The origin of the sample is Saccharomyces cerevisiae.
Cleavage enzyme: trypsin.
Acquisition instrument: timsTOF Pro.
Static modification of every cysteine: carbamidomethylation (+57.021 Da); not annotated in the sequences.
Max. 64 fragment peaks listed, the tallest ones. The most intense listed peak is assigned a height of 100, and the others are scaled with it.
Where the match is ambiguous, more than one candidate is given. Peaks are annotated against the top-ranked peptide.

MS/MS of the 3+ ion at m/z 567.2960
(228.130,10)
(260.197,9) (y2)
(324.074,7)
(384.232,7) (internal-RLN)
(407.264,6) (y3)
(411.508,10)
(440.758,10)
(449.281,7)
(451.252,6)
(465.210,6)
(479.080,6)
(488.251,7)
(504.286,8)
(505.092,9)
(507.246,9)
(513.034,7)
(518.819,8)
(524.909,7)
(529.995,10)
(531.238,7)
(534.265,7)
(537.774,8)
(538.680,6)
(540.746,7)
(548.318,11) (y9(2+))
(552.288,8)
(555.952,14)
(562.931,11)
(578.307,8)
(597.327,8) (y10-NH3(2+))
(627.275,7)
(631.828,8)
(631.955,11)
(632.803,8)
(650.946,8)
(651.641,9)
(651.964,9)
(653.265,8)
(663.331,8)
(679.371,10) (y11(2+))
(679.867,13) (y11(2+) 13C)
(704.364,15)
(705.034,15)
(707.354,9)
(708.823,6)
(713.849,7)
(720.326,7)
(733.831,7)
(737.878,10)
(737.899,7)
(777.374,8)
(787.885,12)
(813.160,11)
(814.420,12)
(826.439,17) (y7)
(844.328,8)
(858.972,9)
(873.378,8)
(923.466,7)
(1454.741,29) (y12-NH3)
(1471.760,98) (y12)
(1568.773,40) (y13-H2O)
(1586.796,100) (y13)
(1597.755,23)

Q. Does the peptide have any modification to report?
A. No.

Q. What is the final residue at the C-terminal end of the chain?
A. Lysine, symbol K.

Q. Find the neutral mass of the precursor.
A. In daltons, 1698.866, from (m/z − 1.00728) × 3.

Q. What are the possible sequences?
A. LDNFDRLNFTGFIK
Estimated probability: 0.99
Alternative assignments: none

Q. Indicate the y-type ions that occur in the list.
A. y2, y3, y7, y9, y11, y12 and y13.

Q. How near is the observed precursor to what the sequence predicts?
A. Expected m/z 567.2983; deviation -4.0 ppm.

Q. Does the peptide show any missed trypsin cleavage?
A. The missed-cleavage count is 1, with no cut after R6.

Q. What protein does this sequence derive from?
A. Vacuolar transporter chaperone 3 complex subunit 3 (VTC3, Q02725), residues 113 to 126.